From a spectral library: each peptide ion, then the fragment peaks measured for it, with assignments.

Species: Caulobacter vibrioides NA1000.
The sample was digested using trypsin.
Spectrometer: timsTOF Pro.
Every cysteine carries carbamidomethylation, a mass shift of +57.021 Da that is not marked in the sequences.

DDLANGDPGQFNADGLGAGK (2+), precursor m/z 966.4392
230.076 6
316.137 5
332.188 20 y4
332.204 8
344.141 11 b3
345.104 7
373.165 6
415.178 20 b4
434.165 5
459.192 4
479.219 4
485.130 6
502.294 11 y6
527.209 4
529.225 35 b5
541.216 6
569.220 11 b6-NH3
587.234 6
617.330 5 y7
619.322 5
627.336 4
645.354 4
659.254 8
664.081 4
683.250 6 b7-H2O
684.248 34 b7-NH3
688.364 20 y8
701.271 63 b7
701.319 4
714.574 6
743.811 4
760.348 11
772.508 4
774.314 5
784.837 4
792.467 5
794.885 4 y17^2
796.386 5
802.404 12 y9
804.356 4
820.332 5
832.372 4
852.355 5
858.088 5
858.431 6
908.158 5
909.293 4
914.888 5
916.982 4
918.397 6
923.400 4
929.999 7
948.927 4
949.401 7
949.474 10 y10
950.557 5
958.904 4
983.405 9 b10
1130.467 6 b11
1231.608 100 y13
1315.549 5 b13
1913.864 32
1932.893 47
1936.818 16
Certainty: near certain

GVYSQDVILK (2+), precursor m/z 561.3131
223.107 1 int YS-CO
251.100 2 int YS
260.194 3 y2
313.110 1
320.158 4 b3
325.150 1
328.185 1 int DVI
331.122 9 int SQD
343.159 3 int QDV
361.148 2 int YSQ-H2O
373.278 11 y3
379.160 1 int YSQ
389.180 2 b4-H2O
402.196 6
407.195 1 b4
413.168 2
430.191 9 int SQDV
441.271 1 int DVIL
444.211 1
456.239 2
472.347 7 y4
476.174 1
494.187 10 int YSQD
498.251 2
515.281 2
543.297 2
552.305 4 prec-H2O^2
553.262 1
565.262 6
569.329 1
575.240 5
587.375 20 y5
593.255 8
607.271 1
650.278 2 b6
656.359 4
661.318 2
671.308 2
678.347 2
688.307 1
688.328 4
697.424 2 y6-H2O
698.406 7 y6-NH3
706.340 9
715.430 1
715.432 38 y6
720.350 2
731.335 1 b7-H2O
749.349 3 b7
763.365 1
767.423 1
784.459 3 y7-H2O
785.440 2 y7-NH3
802.403 1
802.465 100 y7
812.449 3
819.419 2
843.431 2
914.494 1
947.507 13
947.510 6 y8-H2O
965.528 80 y8
1046.584 4 y9-H2O
1085.548 10
Certainty: near certain

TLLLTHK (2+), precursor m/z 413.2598
239.113 16 int TH
246.152 10
246.162 8
255.202 5
257.123 9
266.160 10 y2-H2O
284.167 19 y2
284.857 10
291.086 3
306.154 5
313.838 10
340.799 5
352.191 6
361.220 5
367.200 10
384.246 12
385.216 32 y3
387.565 5
403.675 6
419.272 8
421.096 5
437.282 10
482.246 5
497.672 11
498.305 66 y4
531.285 15
532.224 5
539.335 3
542.355 8 b5
558.369 5
594.346 6
600.306 3
603.313 6
611.385 100 y5
611.485 3
680.442 7
700.370 24
700.392 6
701.383 19
724.475 4 y6
Certainty: near certain

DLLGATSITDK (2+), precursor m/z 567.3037
201.121 7 a2
201.128 4
229.114 8 b2
235.087 4
263.101 3
311.170 3
312.151 3
313.224 4
322.168 3
332.143 8
333.154 4
341.150 4
363.182 13 y3
385.206 9
397.129 4
399.220 7 b4
408.189 4
412.227 3
414.716 4
419.220 3
420.229 4
426.233 3
428.246 4
433.169 4
438.173 3
442.263 3
457.247 7
460.211 4
469.229 4
475.262 11
475.779 4
479.264 4
494.329 3
501.711 4
508.397 5
509.236 5
513.258 4
513.279 3
527.246 3
559.305 4
563.302 10 y5
563.379 4
614.312 3
622.309 3
627.304 3
630.353 3
631.348 3
642.322 9
645.362 4
660.340 4
664.348 28 y6
689.335 4
735.388 13 y7
738.892 5
758.412 9
774.385 15 y8-H2O
778.369 4
792.408 100 y8
810.331 4
833.427 5
887.497 4 y9-H2O
891.442 4
905.494 49 y9
917.496 15
Certainty: near certain

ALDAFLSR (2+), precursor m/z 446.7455
225.192 3
227.112 3
232.132 4
245.124 4 y2-NH3
259.130 4
262.147 2 y2
288.130 2
300.155 3 b3
301.158 6
331.232 2
334.137 3 int DAF
344.125 5
358.195 3
375.233 13 y3
375.244 5
376.181 2
377.066 3
382.163 5
394.202 6
401.241 4
401.762 2
411.228 3 y7^2
412.259 2
413.240 2
418.141 2
424.228 3
434.208 2
451.801 3
455.268 4
485.249 3
490.264 3 a5
518.238 3
518.253 2 b5
522.300 6 y4
522.327 2
526.286 2
535.264 2
544.725 3
545.279 3
546.260 3
566.247 2
593.316 2
593.338 52 y5
605.322 3
608.357 2
614.367 2
620.315 2
638.370 3
652.397 3
652.417 3
662.397 2
665.370 4
680.223 4
689.323 4
690.055 3
690.353 11 y6-H2O
694.246 2
708.367 100 y6
708.424 2
719.386 2
766.368 2
783.458 2
821.453 8 y7
831.450 2
Certainty: near certain

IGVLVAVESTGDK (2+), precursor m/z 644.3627
268.134 10
268.165 10
270.178 21 b3
284.197 9 int LVA
314.146 7
316.134 9
356.193 12
371.233 17
383.263 11 b4
398.238 17
398.275 7
405.146 8
420.203 6 y4
426.234 10
486.694 7
507.234 16 y5
513.256 13
514.187 7
527.797 17
546.641 11
551.278 10
561.862 7
571.803 27
579.821 10
589.342 16
598.306 9
603.317 8
608.782 6
618.273 8 y6-H2O
619.811 7
627.300 10
628.824 10
632.291 9
636.281 10 y6
637.334 8
638.286 7
646.317 13
646.361 100
647.383 22
647.407 8
660.275 9
697.336 7
714.349 7
735.319 8
735.347 45 y7
759.448 31
786.892 16
806.390 79 y8
806.441 8
807.917 7
821.408 8
830.391 7
832.413 6
873.492 34
905.460 22 y9
952.579 9
974.532 14
984.531 10
1071.583 96
1071.601 9
1117.731 7
1174.622 7 y12
1175.626 7 y12 isotope
1238.637 6
Certainty: near certain